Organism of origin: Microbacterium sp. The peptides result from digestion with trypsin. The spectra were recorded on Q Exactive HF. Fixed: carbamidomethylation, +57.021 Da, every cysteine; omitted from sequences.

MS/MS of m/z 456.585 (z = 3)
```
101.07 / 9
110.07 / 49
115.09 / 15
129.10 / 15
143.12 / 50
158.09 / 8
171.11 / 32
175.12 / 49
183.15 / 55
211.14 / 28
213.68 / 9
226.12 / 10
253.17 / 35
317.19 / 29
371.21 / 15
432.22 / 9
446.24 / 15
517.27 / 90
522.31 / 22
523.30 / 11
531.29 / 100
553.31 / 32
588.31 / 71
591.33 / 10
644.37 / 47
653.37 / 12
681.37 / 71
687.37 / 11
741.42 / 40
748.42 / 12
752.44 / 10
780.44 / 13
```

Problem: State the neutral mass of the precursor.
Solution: Using (m/z − 1.00728) × 3, the mass is 1366.733 Da.

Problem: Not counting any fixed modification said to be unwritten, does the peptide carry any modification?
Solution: No, none to report.

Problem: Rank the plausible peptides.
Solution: LRPGEQVAAEAAR
Certainty: secure

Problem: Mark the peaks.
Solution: y1 = 175.12, y3 = 317.19, y4 = 446.24, y5 = 517.27, y6 = 588.31, y7 = 687.37, b5 = 553.31, b6 = 681.37, b7 = 780.44, y1-NH3 = 158.09, b2-NH3 = 253.17, a6 = 653.37, a7 = 752.44, VA-CO internal = 143.12, VA internal = 171.11, imm. Q = 101.07